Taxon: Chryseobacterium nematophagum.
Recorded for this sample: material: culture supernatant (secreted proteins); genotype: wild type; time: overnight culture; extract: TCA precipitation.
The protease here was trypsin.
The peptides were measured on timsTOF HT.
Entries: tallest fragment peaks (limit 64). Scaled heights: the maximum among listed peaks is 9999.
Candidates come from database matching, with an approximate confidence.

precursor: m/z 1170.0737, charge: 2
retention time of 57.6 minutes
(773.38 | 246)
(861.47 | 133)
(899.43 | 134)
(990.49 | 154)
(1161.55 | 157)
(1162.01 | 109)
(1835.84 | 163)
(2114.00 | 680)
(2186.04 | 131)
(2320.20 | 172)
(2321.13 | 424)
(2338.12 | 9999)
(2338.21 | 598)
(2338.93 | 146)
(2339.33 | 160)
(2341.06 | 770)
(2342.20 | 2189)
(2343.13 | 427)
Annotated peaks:
mz,ion
773.38,b8
861.47,y7
1161.55,prec-NH3 2+
2114.00,y17
Sequences that fit: {"GPAPVSTYYEYSYVQ(deam)Q(deam)IFPK": 0.40, "GPAPVSTYYEYSYVQQ(deam)IFPK isolated at M+1": 0.10, "GPAPVSTYYEYSYVQ(deam)QIFPK isolated at M+1": 0.05}
Either deamidation, or the instrument picked a heavier isotope.
Precursor neutral mass: 2338.133 Da